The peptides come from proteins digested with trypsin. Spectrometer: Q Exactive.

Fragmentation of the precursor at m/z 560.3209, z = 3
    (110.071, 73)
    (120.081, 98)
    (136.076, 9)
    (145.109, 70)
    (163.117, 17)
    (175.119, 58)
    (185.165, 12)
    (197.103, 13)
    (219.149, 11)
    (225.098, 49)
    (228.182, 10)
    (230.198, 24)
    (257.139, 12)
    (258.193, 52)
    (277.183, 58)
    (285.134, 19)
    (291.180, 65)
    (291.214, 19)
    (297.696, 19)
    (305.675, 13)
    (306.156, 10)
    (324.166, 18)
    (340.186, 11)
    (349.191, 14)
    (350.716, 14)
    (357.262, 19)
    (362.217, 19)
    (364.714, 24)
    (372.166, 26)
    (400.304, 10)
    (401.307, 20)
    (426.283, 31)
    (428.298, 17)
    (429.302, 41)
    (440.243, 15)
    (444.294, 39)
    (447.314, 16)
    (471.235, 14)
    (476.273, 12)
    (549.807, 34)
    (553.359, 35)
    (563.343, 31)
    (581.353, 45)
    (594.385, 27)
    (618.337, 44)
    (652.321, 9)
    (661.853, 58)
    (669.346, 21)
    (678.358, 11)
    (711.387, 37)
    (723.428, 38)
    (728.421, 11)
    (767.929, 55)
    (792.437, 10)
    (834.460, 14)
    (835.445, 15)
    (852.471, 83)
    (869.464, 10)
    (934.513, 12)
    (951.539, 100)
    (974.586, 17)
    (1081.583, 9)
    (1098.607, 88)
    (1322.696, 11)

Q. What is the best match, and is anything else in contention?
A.
* (itraq4)-LVSHFVEEFK(itraq4)R (confidence 99%)

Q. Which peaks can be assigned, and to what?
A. y1 at 175.119, y2 at 447.314, y3 at 594.385, y3 2+ at 297.696, y4 at 723.428, y4 2+ at 362.217, y5 at 852.471, y6 at 951.539, y6 2+ at 476.273, y7 at 1098.607, y7 2+ at 549.807, y8 2+ at 618.337, y9 at 1322.696, y9 2+ at 661.853, y10 2+ at 711.387, b1 at 258.193, b2 at 357.262, b3 at 444.294, b4 at 581.353, b4 2+ at 291.180, b5 at 728.421, b5 2+ at 364.714, y5-H2O at 834.460, y5-NH3 at 835.445, y6-NH3 at 934.513, y7-NH3 at 1081.583, b3-H2O at 426.283, b4-H2O at 563.343, a1 at 230.198, a4 at 553.359, int(SH-CO) at 197.103, int(SH) at 225.098, int(HF-CO) at 257.139, int(HF) at 285.134, int(VSH-H2O) at 306.156, int(VSH) at 324.166, int(SHF) at 372.166, int(VSHF) at 471.235, int(EEFK(itraq4)) at 678.358, immonium H at 110.071, immonium F at 120.081, whole tag at 145.109

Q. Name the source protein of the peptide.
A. Heat shock 70 kDa protein 1-like (Hspa1l, P16627), residues 239 to 249 (other genes whose proteins hold it: 7).

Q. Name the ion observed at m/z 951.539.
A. The ion y6 accounts for m/z 951.539: the last 6 residues (VEEFKR), charge 1+.

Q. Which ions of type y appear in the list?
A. y1, y2, y3, y4, y5, y6, y7, y8, y9 and y10.

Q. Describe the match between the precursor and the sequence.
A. Calculated m/z: 560.3221; error: -2.2 ppm.